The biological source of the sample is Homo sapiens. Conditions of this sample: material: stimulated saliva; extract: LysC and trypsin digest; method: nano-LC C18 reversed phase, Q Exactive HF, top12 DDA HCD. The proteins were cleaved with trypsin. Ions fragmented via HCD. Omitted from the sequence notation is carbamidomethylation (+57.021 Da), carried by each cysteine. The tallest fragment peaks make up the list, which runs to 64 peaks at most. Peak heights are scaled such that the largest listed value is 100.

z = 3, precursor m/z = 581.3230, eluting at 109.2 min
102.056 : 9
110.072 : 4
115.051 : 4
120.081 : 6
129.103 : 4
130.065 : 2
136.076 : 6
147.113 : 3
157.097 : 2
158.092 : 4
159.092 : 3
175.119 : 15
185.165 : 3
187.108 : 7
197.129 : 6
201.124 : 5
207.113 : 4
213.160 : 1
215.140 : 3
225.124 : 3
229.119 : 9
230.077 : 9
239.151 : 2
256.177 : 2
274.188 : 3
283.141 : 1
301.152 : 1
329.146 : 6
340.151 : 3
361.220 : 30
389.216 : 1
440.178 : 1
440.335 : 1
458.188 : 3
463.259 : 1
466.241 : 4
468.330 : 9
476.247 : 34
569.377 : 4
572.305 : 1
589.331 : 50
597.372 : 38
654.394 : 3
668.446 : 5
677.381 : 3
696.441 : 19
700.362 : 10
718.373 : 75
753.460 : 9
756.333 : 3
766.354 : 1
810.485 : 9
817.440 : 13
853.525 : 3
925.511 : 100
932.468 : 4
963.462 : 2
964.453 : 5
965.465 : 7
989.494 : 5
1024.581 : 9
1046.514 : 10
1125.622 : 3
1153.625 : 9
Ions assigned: y1 175.119 | y2 274.188 | y3 361.220 | y4 476.247 | y5 589.331 | y6 718.373 | y7 817.440 | y8 932.468 | y9 989.494 | y10 1046.514 | b2 256.177 | b4 468.330 | b5 597.372 | b6 696.441 | b7 753.460 | b8 810.485 | b9 925.511 | b9++ 463.259 | b10 1024.581 | b11 1153.625 | y1-NH3 158.092 | y5-NH3 572.305 | y6-H2O 700.362 | b2-NH3 239.151 | b2-NH3++ 120.081 | a4 440.335 | a5 569.377 | a6 668.446 | a11 1125.622 | int(GG) 115.051 | int(VG-CO) 129.103 | int(VG) 157.097 | int(LV-CO) 185.165 | int(SV) 187.108 | int(VE-CO) 201.124 | int(LV) 213.160 | int(VE) 229.119 | int(GGD) 230.077 | int(VGGD) 329.146 | Imm-E 102.056
Best match: VRLVEVGGDVQ[+0.9840]LDSVR (99%)
Modifications: deamidation on Q11
Formula: C74H128N22O26
Calculated mass: 1740.9370 Da
Precursor error: +5.8 ppm
Backbone bonds with an ion: 13 of 15
Protein match: Galectin-7 (LGALS7, P47929)
Precursor neutral mass: 1740.947 Da
Residues the ladder does not order: V1-R2, L3-V4